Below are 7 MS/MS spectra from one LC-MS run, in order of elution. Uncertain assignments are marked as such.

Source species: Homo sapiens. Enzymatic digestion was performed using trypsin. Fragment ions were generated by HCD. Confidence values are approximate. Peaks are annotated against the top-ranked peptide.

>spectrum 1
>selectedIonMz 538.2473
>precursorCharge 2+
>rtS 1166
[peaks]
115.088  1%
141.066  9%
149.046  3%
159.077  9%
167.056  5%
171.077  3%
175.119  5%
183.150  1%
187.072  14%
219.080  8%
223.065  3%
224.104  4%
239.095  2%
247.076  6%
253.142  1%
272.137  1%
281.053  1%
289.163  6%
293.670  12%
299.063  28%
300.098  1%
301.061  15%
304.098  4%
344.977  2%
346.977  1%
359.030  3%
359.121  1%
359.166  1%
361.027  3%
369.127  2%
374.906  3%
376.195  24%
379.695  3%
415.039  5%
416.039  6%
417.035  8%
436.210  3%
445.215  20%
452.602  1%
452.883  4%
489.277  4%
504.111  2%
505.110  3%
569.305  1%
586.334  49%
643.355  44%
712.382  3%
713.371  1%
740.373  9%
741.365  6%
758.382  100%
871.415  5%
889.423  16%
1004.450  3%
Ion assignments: 159.077 = a2; 175.119 = y1; 187.072 = b2; 219.080 = int(DM-CO); 247.076 = int(DM); 272.137 = y2-NH3; 289.163 = y2; 293.670 = y5++; 304.098 = int(MDG); 359.166 = y3-NH3; 376.195 = y3; 379.695 = y7++; 436.210 = y8-H2O++; 445.215 = y8++; 489.277 = y4; 569.305 = y5-NH3; 586.334 = y5; 643.355 = y6; 740.373 = y7-H2O; 758.382 = y7; 871.415 = y8-H2O; 889.423 = y8; 1004.450 = y9
Candidate peptides:
#1 ADMDGPLSNR [0.99]
Explained intensity: 72%
Order not fixed by the main ion series: none

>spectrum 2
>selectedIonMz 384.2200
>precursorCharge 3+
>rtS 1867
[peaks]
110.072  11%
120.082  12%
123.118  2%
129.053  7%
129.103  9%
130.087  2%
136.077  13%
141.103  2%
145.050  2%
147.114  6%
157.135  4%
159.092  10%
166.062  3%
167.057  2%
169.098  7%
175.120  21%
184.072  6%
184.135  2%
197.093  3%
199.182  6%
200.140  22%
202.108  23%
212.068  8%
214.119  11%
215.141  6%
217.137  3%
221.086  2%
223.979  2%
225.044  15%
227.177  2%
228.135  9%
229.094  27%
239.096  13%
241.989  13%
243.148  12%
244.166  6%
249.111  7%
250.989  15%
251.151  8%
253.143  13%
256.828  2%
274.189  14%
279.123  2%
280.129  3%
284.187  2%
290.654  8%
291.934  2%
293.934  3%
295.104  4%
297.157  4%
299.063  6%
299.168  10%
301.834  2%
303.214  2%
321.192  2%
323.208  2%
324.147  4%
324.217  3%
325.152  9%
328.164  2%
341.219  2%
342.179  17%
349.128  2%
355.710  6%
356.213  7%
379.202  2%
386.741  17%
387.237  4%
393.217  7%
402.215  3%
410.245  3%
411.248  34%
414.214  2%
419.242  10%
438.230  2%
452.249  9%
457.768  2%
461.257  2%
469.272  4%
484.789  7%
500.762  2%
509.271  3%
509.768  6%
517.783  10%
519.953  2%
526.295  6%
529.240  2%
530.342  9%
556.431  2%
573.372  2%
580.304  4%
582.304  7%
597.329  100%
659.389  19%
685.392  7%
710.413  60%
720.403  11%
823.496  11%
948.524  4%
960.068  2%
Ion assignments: 110.072 = imm. H; 159.092 = imm. W; 175.120 = y1; 197.093 = b2-NH3; 214.119 = b2; 274.189 = y2; 290.654 = y4-NH3++; 299.168 = y4++; 328.164 = b3; 341.219 = int(NLI); 342.179 = int(NNL); 355.710 = y5++; 411.248 = y3; 469.272 = y7++; 517.783 = y8-NH3++; 526.295 = y8++; 580.304 = y4-NH3; 597.329 = y4; 710.413 = y5; 823.496 = y6
Candidate peptides:
#1 VNNLIWHVR [0.90]
Explained intensity: 41%
Order not fixed by the main ion series: none
Another precursor seems to contribute: IHYDTMIENLKR, charge 4, m/z 383.95; its peaks: 251.151 = b2; 303.214 = y2; 414.214 = b3; 529.240 = b4; 530.342 = y4; 659.389 = y5

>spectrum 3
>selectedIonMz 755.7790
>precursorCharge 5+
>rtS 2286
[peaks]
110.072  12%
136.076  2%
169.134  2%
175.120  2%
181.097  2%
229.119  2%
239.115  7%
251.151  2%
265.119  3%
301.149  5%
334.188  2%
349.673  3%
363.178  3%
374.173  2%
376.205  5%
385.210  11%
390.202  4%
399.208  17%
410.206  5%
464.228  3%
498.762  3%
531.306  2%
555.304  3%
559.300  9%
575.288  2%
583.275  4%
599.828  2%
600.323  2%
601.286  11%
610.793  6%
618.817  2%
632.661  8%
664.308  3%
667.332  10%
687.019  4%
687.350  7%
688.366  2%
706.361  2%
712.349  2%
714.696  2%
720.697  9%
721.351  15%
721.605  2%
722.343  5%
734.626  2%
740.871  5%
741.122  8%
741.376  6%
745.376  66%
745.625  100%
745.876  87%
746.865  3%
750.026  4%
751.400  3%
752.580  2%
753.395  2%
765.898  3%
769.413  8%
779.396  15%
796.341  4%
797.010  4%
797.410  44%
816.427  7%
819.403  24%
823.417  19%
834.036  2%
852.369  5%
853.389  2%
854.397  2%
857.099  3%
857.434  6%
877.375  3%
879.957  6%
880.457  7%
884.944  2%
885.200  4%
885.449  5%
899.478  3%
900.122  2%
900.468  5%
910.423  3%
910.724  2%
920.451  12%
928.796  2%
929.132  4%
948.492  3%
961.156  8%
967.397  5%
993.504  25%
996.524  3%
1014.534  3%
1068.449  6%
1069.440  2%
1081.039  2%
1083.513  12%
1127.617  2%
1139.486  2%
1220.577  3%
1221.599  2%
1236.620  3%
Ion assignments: 110.072 = imm. H; 136.076 = imm. Y; 175.120 = y1; 239.115 = b2; 301.149 = b5++; 334.188 = int(HPV); 349.673 = b6++; 363.178 = int(PQH); 390.202 = b7-H2O++; 399.208 = b7++; 410.206 = y7++; 464.228 = b4; 559.300 = int(PQHPV); 575.288 = y5; 583.275 = b5-H2O; 601.286 = b5; 610.793 = y10++; 667.332 = y11++; 722.343 = y6; 769.413 = a7; 779.396 = b7-H2O; 797.410 = b7; 819.403 = y7; 857.099 = y23+++; 857.434 = y23+++ M+1; 920.451 = y8; 928.796 = y26+++; 929.132 = y26+++ M+1; 961.156 = y27+++; 993.504 = y28+++; 1083.513 = y9; 1220.577 = y10; 1236.620 = y22++
Candidate peptides:
#1 HTPQHPVPPSGAPPSRLPSALSDDIHYTPFSSPER [0.99]
Explained intensity: 36%
Order not fixed by the main ion series: H1-T2, P3-Q4, S10-A12, P14-D24, S31-E34

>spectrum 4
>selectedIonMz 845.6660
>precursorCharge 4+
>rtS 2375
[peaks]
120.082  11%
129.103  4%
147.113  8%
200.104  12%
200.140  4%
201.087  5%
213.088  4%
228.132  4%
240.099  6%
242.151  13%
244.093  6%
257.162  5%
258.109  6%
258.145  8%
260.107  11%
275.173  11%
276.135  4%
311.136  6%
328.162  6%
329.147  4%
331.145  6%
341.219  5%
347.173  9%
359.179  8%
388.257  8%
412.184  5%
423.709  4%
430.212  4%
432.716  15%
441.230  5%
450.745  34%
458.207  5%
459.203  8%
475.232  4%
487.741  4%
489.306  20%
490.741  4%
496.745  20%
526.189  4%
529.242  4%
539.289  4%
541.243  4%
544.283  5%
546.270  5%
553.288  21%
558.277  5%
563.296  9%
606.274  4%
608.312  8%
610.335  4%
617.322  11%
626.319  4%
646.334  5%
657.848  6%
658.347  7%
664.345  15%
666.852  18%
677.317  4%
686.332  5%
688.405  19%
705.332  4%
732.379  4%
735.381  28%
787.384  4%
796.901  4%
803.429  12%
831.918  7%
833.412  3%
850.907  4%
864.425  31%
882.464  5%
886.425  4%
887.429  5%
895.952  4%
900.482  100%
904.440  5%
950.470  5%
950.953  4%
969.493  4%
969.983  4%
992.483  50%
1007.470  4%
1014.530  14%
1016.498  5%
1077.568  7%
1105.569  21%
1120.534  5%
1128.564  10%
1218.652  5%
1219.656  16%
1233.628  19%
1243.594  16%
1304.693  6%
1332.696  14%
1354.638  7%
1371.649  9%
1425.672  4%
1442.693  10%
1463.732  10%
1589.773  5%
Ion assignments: 120.082 = imm. F; 129.103 = y1-H2O; 147.113 = y1; 200.104 = b4-NH3++; 201.087 = int(AE); 213.088 = int(PD); 240.099 = int(EQ-H2O); 242.151 = int(QL); 244.093 = int(QD); 257.162 = y2-H2O; 258.109 = int(EQ); 258.145 = y2-NH3; 260.107 = int(MQ); 275.173 = y2; 276.135 = int(QF); 311.136 = int(AEQ-H2O); 328.162 = int(QAQ); 329.147 = int(AEQ); 331.145 = int(MQA); 341.219 = int(LQV); 347.173 = int(AQF); 359.179 = int(QVM); 388.257 = y3; 412.184 = int(PDAQ); 423.709 = b8-H2O++; 430.212 = int(VMQA); 432.716 = b8++; 450.745 = y8++; 459.203 = int(MQAQ); 475.232 = int(QAQF); 487.741 = b9-H2O++; 489.306 = y4; 496.745 = b9++; 544.283 = b10-H2O++; 546.270 = b5-NH3; 553.288 = b10++; 563.296 = b5; 608.312 = b11-H2O++; 617.322 = b11++; 626.319 = int(PDAQTL); 646.334 = b6-H2O; 657.848 = b12-H2O++; 658.347 = b12-H2O++ M+1; 664.345 = b6; 666.852 = b12++; 686.332 = y12++; 688.405 = y6; 732.379 = b13++; 735.381 = b7; 803.429 = y7; 831.918 = b15++; 850.907 = y15-NH3++; 864.425 = b8; 882.464 = y8-H2O; 886.425 = y16-NH3++; 887.429 = b16-NH3++; 895.952 = b16++; 900.482 = y8; 969.493 = b17++; 992.483 = b9; 1014.530 = y9; 1077.568 = a10; 1105.569 = b10; 1128.564 = y10; 1233.628 = b11; 1243.594 = y11; 1304.693 = a12; 1332.696 = b12; 1354.638 = y12-NH3; 1371.649 = y12; 1425.672 = y13-NH3; 1442.693 = y13; 1463.732 = b13; 1589.773 = y14
Candidate peptides:
#1 ARTSFTAEQLQVMQAQFAQDNNPDAQTLQK [0.99]
Explained intensity: 87%
Order not fixed by the main ion series: A1-F5, Q14-A15, A25-Q26

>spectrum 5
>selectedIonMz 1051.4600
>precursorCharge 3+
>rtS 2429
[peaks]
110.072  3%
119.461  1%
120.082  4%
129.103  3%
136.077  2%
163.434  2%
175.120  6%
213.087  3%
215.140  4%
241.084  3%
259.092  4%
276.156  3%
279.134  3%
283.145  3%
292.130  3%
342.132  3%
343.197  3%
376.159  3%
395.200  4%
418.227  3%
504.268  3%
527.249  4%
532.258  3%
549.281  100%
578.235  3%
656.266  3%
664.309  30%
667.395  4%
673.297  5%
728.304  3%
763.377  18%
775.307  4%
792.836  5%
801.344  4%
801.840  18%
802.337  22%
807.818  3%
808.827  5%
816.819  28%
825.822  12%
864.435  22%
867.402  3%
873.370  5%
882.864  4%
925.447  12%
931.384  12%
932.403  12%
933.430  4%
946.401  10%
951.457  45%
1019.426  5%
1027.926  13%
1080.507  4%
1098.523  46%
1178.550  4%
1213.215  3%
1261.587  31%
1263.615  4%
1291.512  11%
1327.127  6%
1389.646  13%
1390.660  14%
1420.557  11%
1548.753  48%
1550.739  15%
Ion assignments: 110.072 = imm. H; 120.082 = imm. F; 136.077 = imm. Y; 175.120 = y1; 213.087 = int(DP); 215.140 = int(TL); 241.084 = int(EE-H2O); 259.092 = int(EE); 292.130 = int(QY); 343.197 = int(TLQ); 395.200 = b4; 532.258 = y4-NH3; 549.281 = y4; 664.309 = y5; 673.297 = b6; 763.377 = y6; 775.307 = b14++; 802.337 = b7; 816.819 = b15-H2O++; 825.822 = b15++; 864.435 = y7; 873.370 = b16-H2O++; 931.384 = b8; 946.401 = b17++; 951.457 = y8; 1019.426 = b18-NH3++; 1027.926 = b18++; 1080.507 = y9-H2O; 1098.523 = y9; 1261.587 = y10; 1291.512 = b12; 1389.646 = y11; 1390.660 = y11 M+1; 1420.557 = b13
Candidate peptides:
#1 SAVHYDEESGSEEETLQYFSTVDPNYR [0.99]
Explained intensity: 72%
Order not fixed by the main ion series: S1-H4, Y5-D6, S9-E12, P24-Y26

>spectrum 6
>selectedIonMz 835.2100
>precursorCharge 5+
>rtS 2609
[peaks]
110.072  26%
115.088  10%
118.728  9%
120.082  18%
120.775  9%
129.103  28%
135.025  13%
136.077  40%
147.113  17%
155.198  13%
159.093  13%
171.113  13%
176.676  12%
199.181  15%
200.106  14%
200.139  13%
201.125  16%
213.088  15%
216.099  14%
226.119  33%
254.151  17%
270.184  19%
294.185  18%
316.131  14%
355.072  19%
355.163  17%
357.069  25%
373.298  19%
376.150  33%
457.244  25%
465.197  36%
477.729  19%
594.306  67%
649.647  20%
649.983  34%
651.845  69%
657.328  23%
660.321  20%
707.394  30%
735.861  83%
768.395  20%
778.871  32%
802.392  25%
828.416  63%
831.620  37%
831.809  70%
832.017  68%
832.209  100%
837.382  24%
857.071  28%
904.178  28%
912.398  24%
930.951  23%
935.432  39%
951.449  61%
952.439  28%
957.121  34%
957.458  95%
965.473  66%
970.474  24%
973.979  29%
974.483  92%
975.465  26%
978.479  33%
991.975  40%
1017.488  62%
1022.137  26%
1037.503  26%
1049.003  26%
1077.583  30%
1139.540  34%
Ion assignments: 110.072 = imm. H; 120.082 = imm. F; 129.103 = y1-H2O; 136.077 = imm. Y; 147.113 = y1; 216.099 = b2; 270.184 = int(GVI); 294.185 = y2; 355.163 = int(PQE); 457.244 = y3; 594.306 = y4; 649.647 = y16+++; 649.983 = y16+++ M+1; 651.845 = y10++; 707.394 = y5; 831.620 = precursor-NH3^5; 935.432 = b16++; 957.121 = b25+++; 957.458 = b25+++ M+1; 965.473 = y16-NH3++; 973.979 = y16++; 974.483 = y16++ M+1; 991.975 = b17++; 1049.003 = b18++; 1077.583 = y8
Candidate peptides:
#1 NTVHDQEHIMEHLEGVINKPEAEMSPQELQLHYFK isolated at M+1 [0.90]
Explained intensity: 41%
Order not fixed by the main ion series: N1-T2, V3-V16, P20-S25, P26-Q27, E28-Q30

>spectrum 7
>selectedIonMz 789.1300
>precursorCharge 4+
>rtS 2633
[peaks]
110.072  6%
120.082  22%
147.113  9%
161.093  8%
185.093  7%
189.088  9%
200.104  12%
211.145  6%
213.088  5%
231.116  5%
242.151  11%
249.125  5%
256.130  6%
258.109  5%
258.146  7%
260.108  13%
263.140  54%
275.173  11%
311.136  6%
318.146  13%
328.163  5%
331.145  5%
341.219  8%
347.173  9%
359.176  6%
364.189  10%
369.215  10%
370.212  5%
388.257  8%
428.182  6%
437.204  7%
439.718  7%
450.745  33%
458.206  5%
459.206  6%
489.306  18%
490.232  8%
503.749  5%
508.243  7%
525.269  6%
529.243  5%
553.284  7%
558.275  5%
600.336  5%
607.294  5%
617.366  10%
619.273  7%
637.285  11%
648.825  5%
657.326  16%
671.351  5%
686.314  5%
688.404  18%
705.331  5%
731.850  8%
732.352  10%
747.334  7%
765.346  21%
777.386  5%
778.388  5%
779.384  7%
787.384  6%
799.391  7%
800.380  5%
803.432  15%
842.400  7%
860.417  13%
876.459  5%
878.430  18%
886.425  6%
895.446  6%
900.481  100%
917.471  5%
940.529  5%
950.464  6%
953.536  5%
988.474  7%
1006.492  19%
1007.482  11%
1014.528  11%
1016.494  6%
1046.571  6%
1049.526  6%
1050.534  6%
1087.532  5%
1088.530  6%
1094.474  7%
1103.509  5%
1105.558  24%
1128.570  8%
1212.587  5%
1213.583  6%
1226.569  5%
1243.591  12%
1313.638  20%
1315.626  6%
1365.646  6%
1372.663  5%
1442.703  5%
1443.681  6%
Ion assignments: 120.082 = imm. F; 147.113 = y1; 161.093 = a2; 185.093 = int(PD-CO); 189.088 = b2; 200.104 = int(QA); 213.088 = int(PD); 231.116 = int(VM); 242.151 = int(QL); 249.125 = int(FT); 258.109 = int(EQ); 258.146 = y2-NH3; 260.108 = int(MQ); 275.173 = y2; 318.146 = b3-H2O; 328.163 = int(QAQ); 331.145 = int(MQA); 341.219 = int(LQV); 347.173 = int(AQF); 359.176 = int(QVM); 370.212 = int(QLQ); 388.257 = y3; 437.204 = b4; 450.745 = y8++; 459.206 = int(MQAQ); 489.306 = y4; 490.232 = b5-H2O; 508.243 = b5; 600.336 = y5-NH3; 617.366 = y5; 619.273 = b6-H2O; 637.285 = b6; 688.404 = y6; 747.334 = b7-H2O; 765.346 = b7; 803.432 = y7; 860.417 = b8-H2O; 878.430 = b8; 886.425 = y16-NH3++; 900.481 = y8; 988.474 = b9-H2O; 1006.492 = b9; 1014.528 = y9; 1088.530 = b10-NH3; 1105.558 = b10; 1128.570 = y10; 1226.569 = y11-NH3; 1243.591 = y11; 1442.703 = y13
Candidate peptides:
#1 TSFTAEQLQVMQAQFAQDNNPDAQTLQK isolated at M+1 [0.35]
#2 TSFTAEQLQVMQ[Deamidated]AQFAQDNNPDAQTLQK [0.25]
#3 TSFTAEQLQVMQAQFAQ[Deamidated]DNNPDAQTLQK [0.20]
#4 TSFTAEQLQVMQAQ[Deamidated]FAQDNNPDAQTLQK [0.10]